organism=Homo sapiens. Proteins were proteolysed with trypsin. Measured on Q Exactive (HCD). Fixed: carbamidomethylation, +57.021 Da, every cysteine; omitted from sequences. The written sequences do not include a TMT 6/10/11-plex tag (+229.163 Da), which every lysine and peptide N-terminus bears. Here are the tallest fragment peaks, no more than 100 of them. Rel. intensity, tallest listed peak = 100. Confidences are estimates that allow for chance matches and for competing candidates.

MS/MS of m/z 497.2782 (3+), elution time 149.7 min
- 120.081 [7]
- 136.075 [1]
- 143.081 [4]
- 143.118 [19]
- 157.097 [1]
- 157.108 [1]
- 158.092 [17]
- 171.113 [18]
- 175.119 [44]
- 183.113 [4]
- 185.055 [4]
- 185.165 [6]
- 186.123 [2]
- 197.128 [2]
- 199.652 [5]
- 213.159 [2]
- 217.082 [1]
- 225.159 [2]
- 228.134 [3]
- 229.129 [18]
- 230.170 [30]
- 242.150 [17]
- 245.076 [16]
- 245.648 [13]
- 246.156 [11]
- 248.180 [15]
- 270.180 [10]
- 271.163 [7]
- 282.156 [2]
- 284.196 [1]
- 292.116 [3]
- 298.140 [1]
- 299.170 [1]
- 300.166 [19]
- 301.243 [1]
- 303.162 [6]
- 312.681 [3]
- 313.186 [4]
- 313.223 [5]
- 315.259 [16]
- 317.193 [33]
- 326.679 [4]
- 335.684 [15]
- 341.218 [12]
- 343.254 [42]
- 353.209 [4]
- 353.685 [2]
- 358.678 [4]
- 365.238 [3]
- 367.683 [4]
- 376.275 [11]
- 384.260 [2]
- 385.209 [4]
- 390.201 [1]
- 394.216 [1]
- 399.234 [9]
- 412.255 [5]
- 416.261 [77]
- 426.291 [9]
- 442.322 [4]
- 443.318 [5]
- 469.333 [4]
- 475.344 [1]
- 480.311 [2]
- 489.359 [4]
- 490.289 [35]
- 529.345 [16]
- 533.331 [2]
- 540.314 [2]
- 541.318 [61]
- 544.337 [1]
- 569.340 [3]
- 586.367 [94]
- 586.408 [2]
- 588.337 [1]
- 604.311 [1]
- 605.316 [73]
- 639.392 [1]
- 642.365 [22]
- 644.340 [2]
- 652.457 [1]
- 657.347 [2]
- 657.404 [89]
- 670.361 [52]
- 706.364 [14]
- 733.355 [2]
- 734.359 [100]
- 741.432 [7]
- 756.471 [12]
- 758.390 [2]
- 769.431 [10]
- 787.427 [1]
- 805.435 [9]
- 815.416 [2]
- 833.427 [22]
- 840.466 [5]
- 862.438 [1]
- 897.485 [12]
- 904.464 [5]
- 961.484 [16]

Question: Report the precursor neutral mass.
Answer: Mass (neutral) 1488.813 Da, computed as (m/z − 1.00728) × 3.

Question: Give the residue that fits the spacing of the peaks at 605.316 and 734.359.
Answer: They sit 129.043 apart, and that matches glutamate (E) (residue mass 129.043).

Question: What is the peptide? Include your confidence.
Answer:
  LM[Oxidation]DEVAGIVAAR (0.99)

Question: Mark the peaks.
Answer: {"143.081": "int AA", "143.118": "int VA-CO", "157.108": "y1-H2O+", "158.092": "y1-NH3+", "171.113": "int VA", "175.119": "y1+", "185.165": "int IV-CO", "213.159": "int IV", "217.082": "int DE-CO", "228.134": "int VAG", "229.129": "y2-NH3+", "230.170": "cleaved tag", "242.150": "int AGI", "245.076": "int DE", "246.156": "y2+", "270.180": "int GIV", "284.196": "int IVA", "300.166": "y3-NH3+", "315.259": "a1+", "317.193": "y3+", "341.218": "int VAGI", "343.254": "b1+", "399.234": "y4-NH3+", "416.261": "y4+", "426.291": "b2-CH4SO+", "490.289": "b2+", "529.345": "y5+", "541.318": "b3-CH4SO+", "569.340": "y6-NH3+", "586.367": "y6+", "605.316": "b3+", "657.404": "y7+", "670.361": "b4-CH4SO+", "706.364": "a4+", "734.359": "b4+", "756.471": "y8+", "769.431": "b5-CH4SO+", "805.435": "a5+", "815.416": "b5-H2O+", "833.427": "b5+", "840.466": "b6-CH4SO+", "897.485": "b7-CH4SO+", "904.464": "b6+", "961.484": "b7+"}